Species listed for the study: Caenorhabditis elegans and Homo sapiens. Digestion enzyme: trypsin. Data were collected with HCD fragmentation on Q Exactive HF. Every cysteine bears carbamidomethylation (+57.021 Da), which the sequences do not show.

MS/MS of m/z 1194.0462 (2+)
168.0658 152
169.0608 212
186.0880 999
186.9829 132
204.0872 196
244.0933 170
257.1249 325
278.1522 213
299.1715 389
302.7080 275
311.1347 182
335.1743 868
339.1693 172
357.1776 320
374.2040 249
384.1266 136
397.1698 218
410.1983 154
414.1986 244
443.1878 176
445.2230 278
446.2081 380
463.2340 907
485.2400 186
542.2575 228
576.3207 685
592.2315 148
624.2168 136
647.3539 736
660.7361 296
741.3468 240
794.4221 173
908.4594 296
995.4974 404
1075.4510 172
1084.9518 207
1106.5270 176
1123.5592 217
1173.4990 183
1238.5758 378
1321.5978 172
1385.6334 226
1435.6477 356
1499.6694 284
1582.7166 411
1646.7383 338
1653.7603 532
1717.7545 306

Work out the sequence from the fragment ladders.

For precursor m/z 1194.0462 and charge 2+: neutral mass 2386.078 Da.

Reading the y ions from the C-terminus, with water plus a proton (19.018) as the start:
y2 278.1522: +259.1344 = a gap that fits K + M (order open)
y3 335.1743: +57.0221 = G
y4 463.2340: +128.0597 = Q
y5 576.3207: +113.0867 = L/I
y6 647.3539: +71.0332 = A
y7 794.4221: +147.0682 = F
y8 908.4594: +114.0373 = N
y9 995.4974: +87.0380 = S
y10 1123.5592: +128.0618 = Q
y11 1238.5758: +115.0166 = D
y13 1499.6694: +261.0936 = a gap that fits C(+57.02) + T, or F + N, or M(+15.99) + N (order open)
y14 1646.7383: +147.0689 = F
MH+ - last y ion: 740.35 = a gap, not read here

b series from the N-terminal end, starting value H+ (1.007):
b2 186.0880: +185.0807 = a gap that fits A + N, or G + Q (order open)
b3 299.1715: +113.0835 = L/I
b4 414.1986: +115.0271 = D
b5 542.2575: +128.0589 = Q
b7 741.3468: +199.0893 = a gap that fits A + Q (order open)

Putting the steps together: {185.0807}LDQ{199.0893}F{261.0936}DQSNFALQG{259.1344}. This is not a full sequence. Any L could be I.

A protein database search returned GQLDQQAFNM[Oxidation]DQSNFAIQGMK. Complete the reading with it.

- GQ: calculated 185.080, observed 185.0807
- QA: calculated 199.096, observed 199.0893
- NM[Oxidation]: calculated 261.078, observed 261.0936
- MK: calculated 259.135, observed 259.1344
Calculated mass 2386.068 Da; observed 2386.078 Da.

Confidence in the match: 99%
Ion assignments: y2 (278.1522); y3 (335.1743); y4 (463.2340); y5 (576.3207); y6 (647.3539); y7 (794.4221); y8 (908.4594); y9 (995.4974); y10 (1123.5592); y11 (1238.5758); y12 (1385.6334); y13 (1499.6694); y14 (1646.7383); y15 (1717.7545); b2 (186.0880); b3 (299.1715); b4 (414.1986); b5 (542.2575); b7 (741.3468); y4-H2O (445.2230); y4-NH3 (446.2081); y10-NH3 (1106.5270); y15-CH4SO (1653.7603); b2-NH3 (169.0608); b4-NH3 (397.1698); internal-DQ (244.0933); internal-QQ (257.1249); internal-QLD (357.1776); internal-DQQA (443.1878)